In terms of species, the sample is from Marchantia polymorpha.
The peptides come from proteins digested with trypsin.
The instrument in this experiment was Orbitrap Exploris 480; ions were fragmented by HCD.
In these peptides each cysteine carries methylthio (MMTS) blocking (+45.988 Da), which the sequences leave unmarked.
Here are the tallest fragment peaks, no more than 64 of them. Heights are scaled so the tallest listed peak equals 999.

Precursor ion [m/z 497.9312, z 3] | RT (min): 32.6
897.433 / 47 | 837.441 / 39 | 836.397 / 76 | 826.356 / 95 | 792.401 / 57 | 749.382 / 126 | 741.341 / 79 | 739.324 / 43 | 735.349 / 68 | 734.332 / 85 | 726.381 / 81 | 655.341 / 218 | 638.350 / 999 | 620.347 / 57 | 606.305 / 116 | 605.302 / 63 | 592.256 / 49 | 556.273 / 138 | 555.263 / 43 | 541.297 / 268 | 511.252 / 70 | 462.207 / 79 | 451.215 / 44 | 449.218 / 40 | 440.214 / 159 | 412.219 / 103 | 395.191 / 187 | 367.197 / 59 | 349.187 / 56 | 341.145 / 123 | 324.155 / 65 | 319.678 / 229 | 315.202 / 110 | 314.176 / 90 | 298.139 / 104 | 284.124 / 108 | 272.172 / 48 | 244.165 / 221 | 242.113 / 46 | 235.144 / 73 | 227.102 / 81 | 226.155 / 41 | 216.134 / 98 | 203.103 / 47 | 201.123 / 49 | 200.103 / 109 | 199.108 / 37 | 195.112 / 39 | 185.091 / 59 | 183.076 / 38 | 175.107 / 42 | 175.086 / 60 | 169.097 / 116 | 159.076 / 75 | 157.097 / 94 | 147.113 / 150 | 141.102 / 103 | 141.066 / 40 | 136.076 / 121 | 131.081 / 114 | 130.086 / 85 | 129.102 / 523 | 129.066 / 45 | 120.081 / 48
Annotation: y1 +K at 147.11; y2 +P at 244.17; y3 +A at 315.20; y5 +PE at 541.30; y6 +P at 638.35; y6²⁺ at 319.68; y8 +AQ at 837.44; b2 +SK at 216.13; b3²⁺ +P at 157.10; b6 +ADG at 556.27; b7 +V at 655.34; b8 +A at 726.38; y1-H2O at 129.10; y1-NH3 at 130.09; y2-H2O at 226.16; y7-NH3 at 749.38; b2-NH3 at 199.11; b4-NH3 at 367.20; internal PA-CO at 141.10; internal PA at 169.10; internal PP at 195.11; internal AQ at 200.10; internal PE at 227.10; internal PAD at 284.12; internal PEA at 298.14; internal PPE at 324.16; internal PADG at 341.15; internal PPEA at 395.19; internal KPAD at 412.22; internal PADGV at 440.21; internal PADGVA at 511.25
Candidate peptides:
  SKPADGVAQPPEAPK | confident, 99%
Formula: C65H106N18O22; Calculated monoisotopic mass: 1490.7729 Da; Mass error: -0.8 ppm; Bonds covered: 10 of 14; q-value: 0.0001; Order not shown by the fragments: S1-K2, A4-G6, P11-E12